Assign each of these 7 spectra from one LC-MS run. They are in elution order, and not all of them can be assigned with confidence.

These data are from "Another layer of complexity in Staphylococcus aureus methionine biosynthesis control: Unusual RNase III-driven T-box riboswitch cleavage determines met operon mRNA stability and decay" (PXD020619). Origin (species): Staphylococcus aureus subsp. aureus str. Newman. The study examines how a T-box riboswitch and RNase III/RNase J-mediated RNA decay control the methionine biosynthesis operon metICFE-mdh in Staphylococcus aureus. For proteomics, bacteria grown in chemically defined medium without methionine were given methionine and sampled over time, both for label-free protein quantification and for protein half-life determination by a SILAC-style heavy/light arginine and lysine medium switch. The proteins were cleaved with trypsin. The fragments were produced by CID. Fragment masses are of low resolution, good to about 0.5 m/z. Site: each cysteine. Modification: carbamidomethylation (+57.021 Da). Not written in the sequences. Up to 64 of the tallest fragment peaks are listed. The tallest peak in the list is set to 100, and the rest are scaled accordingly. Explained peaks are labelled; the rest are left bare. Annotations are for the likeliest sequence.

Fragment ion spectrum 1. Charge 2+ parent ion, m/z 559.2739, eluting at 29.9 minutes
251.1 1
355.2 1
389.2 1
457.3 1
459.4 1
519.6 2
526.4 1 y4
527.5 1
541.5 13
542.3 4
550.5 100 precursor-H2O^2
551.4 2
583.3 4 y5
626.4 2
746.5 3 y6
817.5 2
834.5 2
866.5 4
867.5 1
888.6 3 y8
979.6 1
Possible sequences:
1. QTAAYGHFGR(+10.01) (95%)
Monoisotopic mass: 1116.5340 Da
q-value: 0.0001

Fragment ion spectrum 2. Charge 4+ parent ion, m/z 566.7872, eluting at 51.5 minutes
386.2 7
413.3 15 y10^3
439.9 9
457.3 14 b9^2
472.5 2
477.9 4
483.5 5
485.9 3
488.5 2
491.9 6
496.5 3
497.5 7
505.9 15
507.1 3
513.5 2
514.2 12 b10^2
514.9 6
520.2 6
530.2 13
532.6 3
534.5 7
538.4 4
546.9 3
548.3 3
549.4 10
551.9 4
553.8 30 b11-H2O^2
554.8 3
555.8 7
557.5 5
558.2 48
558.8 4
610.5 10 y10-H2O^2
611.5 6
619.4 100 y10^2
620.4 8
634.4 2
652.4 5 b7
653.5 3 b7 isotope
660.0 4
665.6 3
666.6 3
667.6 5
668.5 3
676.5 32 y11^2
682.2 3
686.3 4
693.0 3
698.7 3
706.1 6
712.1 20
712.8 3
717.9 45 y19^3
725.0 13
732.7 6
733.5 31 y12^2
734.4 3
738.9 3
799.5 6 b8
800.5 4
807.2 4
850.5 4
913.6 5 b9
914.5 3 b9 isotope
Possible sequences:
1. IGVHASSFNNPTFTEEQNK(+8.01)K(+8.01) (99%)
Monoisotopic mass: 2263.1204 Da
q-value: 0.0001

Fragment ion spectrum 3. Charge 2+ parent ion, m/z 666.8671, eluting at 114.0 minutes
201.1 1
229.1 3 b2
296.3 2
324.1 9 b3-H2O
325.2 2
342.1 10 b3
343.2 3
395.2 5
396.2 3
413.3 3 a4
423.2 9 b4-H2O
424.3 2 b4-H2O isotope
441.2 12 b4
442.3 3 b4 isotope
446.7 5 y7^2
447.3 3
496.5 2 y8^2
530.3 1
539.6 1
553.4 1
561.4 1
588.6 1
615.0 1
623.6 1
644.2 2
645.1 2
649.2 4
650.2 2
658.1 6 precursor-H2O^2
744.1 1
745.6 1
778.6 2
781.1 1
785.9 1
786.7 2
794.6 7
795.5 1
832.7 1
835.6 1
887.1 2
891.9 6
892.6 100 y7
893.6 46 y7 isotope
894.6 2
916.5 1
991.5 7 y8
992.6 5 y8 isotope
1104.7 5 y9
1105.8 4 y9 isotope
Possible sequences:
1. EVLVPWEDLPK(+8.01) (70%)

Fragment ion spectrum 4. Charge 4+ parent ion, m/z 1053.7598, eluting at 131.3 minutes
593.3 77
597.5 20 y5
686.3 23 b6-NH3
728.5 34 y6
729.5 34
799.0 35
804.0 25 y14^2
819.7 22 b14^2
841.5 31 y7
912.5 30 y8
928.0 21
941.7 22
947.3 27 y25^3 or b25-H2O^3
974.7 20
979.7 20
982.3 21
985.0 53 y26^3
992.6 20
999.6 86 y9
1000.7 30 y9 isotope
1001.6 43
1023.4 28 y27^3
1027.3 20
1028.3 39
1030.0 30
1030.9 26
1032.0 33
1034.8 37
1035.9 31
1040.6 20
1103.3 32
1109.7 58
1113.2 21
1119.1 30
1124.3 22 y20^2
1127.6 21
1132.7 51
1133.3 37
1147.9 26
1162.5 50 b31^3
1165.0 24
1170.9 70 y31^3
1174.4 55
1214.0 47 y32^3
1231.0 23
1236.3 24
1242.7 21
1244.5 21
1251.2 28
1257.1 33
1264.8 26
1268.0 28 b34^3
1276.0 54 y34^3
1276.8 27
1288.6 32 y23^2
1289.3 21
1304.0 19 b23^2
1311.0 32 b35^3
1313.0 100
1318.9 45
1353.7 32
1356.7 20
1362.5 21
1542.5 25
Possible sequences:
1. QMQGEEIAEEDLQK(+8.01)AQEQAQAIEK(+8.01)DENISALMNAEQK(+8.01) (99%)
Monoisotopic mass: 4211.0060 Da
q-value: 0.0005

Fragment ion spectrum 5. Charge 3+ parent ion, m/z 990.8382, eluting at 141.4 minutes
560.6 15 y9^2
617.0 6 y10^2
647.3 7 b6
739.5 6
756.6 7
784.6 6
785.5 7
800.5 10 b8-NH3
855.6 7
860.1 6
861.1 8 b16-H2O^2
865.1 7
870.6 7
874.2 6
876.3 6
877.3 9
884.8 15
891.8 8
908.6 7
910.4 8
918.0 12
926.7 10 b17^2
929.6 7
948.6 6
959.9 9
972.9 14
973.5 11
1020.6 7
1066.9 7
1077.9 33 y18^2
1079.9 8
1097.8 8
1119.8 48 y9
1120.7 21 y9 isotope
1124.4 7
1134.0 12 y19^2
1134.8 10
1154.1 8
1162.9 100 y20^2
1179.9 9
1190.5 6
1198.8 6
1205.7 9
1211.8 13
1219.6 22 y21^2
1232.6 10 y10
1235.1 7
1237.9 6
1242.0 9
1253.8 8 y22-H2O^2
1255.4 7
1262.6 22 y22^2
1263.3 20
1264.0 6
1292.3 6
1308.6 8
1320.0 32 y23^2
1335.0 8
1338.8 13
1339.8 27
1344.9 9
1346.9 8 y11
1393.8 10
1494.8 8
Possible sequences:
1. ANFNSLGLDDTYEALNIPIEDFHLIK(+8.01) (90%)
Monoisotopic mass: 2969.4902 Da
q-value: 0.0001

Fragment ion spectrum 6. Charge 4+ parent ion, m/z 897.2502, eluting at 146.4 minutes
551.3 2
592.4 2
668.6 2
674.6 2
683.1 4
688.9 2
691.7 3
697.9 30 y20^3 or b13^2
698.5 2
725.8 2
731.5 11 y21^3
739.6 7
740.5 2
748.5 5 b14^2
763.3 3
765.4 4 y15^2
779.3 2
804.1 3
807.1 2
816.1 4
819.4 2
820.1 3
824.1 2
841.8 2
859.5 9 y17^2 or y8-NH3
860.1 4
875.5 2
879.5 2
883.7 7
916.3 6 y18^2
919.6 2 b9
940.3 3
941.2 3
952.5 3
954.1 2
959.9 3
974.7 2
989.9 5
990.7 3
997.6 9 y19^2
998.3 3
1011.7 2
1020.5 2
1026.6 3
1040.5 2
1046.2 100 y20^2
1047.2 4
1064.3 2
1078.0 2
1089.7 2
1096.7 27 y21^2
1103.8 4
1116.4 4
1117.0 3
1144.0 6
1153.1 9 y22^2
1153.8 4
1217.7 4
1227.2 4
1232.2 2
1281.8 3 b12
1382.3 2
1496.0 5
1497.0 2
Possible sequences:
1. AK(+8.01)GLLSIIDNTFLTPYLSTPLAEGADIVLHSATK(+8.01) (90%)
Monoisotopic mass: 3584.9676 Da
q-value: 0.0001

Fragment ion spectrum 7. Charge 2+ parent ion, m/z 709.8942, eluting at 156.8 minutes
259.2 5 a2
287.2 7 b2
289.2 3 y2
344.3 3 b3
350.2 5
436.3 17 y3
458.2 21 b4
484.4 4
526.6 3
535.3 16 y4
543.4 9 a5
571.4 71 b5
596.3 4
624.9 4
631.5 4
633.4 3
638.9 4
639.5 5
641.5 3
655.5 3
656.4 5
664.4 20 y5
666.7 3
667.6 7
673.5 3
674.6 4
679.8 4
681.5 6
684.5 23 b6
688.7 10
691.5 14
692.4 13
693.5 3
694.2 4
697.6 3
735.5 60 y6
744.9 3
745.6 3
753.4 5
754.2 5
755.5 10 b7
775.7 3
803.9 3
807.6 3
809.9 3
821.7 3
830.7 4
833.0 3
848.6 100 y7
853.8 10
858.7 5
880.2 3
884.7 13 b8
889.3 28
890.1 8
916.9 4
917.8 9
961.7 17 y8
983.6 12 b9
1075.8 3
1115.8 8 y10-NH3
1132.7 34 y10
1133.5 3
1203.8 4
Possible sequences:
1. (+26.02)-FLGNIIAEVFNR (90%)
Monoisotopic mass: 1417.7718 Da
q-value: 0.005